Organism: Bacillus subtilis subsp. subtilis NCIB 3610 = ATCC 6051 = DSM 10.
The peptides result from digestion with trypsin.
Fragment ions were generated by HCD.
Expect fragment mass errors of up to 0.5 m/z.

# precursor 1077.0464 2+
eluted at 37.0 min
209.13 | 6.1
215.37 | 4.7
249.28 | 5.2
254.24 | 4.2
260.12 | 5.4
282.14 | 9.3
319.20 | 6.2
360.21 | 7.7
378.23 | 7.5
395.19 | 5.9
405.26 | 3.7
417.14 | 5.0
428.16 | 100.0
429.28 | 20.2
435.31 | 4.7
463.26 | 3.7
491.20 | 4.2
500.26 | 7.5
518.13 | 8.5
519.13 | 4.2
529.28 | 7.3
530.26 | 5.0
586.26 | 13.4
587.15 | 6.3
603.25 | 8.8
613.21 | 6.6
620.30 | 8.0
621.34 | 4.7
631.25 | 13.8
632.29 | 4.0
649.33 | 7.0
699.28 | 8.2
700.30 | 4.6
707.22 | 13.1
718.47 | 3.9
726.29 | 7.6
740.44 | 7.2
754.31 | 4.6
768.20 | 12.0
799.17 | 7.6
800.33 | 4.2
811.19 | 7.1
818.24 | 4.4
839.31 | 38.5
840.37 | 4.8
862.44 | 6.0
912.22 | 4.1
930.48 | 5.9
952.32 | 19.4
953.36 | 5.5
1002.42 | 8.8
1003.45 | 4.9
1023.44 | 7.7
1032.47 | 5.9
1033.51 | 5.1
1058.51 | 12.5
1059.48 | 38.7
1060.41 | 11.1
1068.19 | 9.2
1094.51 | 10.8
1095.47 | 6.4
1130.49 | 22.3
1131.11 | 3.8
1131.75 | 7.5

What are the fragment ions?
209.13 b2-H2O+; 395.19 y3+; 603.25 a5+ or y5-NH3+; 613.21 b5-H2O+; 620.30 y5+; 631.25 b5+; 632.29 b5+ isotope; 707.22 y6+; 768.20 b6+; 839.31 b7+; 840.37 b7+ isotope; 952.32 b8+; 953.36 b8+ isotope; 1002.42 y9+; 1003.45 y9+ isotope; 1023.44 b9+; 1059.48 y10+; 1060.41 y10+ isotope; 1068.19 precursor-H2O++; 1094.51 b10+; 1095.47 b10+ isotope; 1130.49 y11+

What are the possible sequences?
LIDC(cam)EHAIAAGPVVSPQGYR
Reliability: 99%
Lower-ranked matches: none close

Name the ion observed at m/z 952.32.
The identity of the m/z 952.32 peak is b8+: the first 8 residues (LIDCEHAI), charge 1+.

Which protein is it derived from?
Probable xanthine dehydrogenase subunit D (pucD, O32144), residues 615 to 634.

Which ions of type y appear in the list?
y3, y5, y6, y9, y10 and y11.